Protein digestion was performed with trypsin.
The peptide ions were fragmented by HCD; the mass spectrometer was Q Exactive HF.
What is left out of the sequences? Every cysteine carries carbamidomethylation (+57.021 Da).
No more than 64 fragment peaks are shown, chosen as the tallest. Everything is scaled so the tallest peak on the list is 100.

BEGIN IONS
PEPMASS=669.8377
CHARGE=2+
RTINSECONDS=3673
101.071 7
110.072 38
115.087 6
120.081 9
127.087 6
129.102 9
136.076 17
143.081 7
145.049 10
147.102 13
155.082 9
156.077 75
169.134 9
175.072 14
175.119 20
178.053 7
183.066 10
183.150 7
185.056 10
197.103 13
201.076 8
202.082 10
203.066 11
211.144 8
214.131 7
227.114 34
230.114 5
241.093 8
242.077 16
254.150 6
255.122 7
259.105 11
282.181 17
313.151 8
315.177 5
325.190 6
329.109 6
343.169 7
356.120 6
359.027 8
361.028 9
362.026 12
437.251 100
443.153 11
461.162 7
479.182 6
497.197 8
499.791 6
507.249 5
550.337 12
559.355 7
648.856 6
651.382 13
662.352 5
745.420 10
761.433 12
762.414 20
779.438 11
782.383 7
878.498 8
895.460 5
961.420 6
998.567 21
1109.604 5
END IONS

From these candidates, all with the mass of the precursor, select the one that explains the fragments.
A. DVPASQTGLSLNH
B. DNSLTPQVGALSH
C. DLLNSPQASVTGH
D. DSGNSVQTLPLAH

Option D, DSGNSVQTLPLAH.

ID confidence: very strong, 99%
Peak assignments: 437.251 is y4, 156.077 is y1, 110.072 is H immonium, 227.114 is y2, 762.414 is y7-NH3, 282.181 is int(PLA), 242.077 is b3-H2O, 175.072 is a2, 651.382 is y6, 550.337 is y5, 761.433 is y7-H2O, 259.105 is int(SGN), 203.066 is b2, 443.153 is b5-H2O, 779.438 is y7, 202.082 is int(NS), 185.056 is b2-H2O, 241.093 is int(SGN-H2O), 211.144 is int(LP), 101.071 is Q immonium, 461.162 is b5, 183.150 is int(LP-CO), 356.120 is b4-H2O, 230.114 is int(QT)